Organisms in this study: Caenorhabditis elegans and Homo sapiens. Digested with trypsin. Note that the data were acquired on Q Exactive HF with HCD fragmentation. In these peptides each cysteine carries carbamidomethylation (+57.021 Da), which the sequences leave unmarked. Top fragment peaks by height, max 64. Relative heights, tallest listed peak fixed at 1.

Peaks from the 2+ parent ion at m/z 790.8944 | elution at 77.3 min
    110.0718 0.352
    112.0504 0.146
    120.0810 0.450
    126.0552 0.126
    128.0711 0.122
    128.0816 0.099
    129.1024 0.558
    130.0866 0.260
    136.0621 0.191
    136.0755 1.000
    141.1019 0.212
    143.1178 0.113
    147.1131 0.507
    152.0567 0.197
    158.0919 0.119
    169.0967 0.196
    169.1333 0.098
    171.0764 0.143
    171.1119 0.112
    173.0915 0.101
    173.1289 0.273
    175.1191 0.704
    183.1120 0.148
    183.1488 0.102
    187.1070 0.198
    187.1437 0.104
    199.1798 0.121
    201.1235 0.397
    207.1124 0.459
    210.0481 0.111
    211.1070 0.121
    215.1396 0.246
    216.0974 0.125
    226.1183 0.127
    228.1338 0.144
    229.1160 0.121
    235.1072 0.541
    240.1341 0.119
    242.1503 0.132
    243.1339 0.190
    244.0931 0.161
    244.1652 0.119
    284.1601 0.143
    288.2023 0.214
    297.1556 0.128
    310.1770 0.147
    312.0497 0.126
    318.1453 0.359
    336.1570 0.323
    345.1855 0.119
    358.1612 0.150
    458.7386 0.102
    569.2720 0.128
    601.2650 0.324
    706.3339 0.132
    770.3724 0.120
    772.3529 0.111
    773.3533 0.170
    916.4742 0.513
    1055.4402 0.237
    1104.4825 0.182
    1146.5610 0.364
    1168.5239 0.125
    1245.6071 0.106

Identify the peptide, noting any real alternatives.
YATVTEPLHCVYK
Probability: 99%

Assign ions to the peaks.
- H immonium, 110.07
- y1-H2O, 129.10
- y1-NH3, 130.09
- Y immonium, 136.08
- y1, 147.11
- a2, 207.11
- b2, 235.11
- y2, 310.18
- b3-H2O, 318.15
- b3, 336.16
- y7^2, 458.74
- y4, 569.27
- y5, 706.33
- y7, 916.47
- y9, 1146.56

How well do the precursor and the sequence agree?
theoretical_mz=790.8925; error=+2.4 ppm.

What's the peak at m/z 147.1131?
The signal at m/z 147.1131 corresponds to y1, namely the last residue (K), charge 1+.